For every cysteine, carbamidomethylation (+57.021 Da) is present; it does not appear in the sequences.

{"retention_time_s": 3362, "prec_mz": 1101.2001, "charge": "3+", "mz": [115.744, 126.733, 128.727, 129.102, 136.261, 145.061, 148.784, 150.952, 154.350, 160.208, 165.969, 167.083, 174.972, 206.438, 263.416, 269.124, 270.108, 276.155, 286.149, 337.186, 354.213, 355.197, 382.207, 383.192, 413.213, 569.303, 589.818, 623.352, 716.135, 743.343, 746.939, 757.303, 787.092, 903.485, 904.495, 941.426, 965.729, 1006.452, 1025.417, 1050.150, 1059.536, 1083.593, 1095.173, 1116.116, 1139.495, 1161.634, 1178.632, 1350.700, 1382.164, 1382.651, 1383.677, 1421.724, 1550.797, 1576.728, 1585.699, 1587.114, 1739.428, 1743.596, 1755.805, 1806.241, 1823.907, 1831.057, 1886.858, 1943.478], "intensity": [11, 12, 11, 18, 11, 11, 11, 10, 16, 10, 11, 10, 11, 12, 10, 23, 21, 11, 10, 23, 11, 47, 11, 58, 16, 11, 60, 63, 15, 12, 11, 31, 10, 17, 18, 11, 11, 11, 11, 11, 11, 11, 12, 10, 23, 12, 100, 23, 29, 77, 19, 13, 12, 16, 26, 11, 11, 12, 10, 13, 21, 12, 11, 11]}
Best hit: GVPNGIPAEDSEQLASGQEAGDPGCLKPLHEK via the M+1 peak [0.60] or something unlisted [0.40]
Neutral mass: 3300.578 Da (M+1 peak)
Matched peaks: [(1178.632, "y10"), (623.352, "y5"), (589.818, "y10^2+"), (1382.164, "y26^2+"), (1350.700, "y12"), (269.124, "internal PNG"), (270.108, "internal GDP"), (129.102, "a2"), (413.213, "y3"), (1421.724, "y13"), (1095.173, "prec-NH3^3+"), (276.155, "y2"), (1059.536, "y20-NH3^2+"), (382.207, "internal PNGI")]

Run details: Material from Homo sapiens was analysed. Sample details: clinical group: histologically normal; time: adult; material: CD8+ T cells; extract: SDS-PAGE gel protein fractionation; method: gel fractionation, LTQ Orbitrap Elite; fraction: 05. Protease used: trypsin. The fragments were produced by HCD.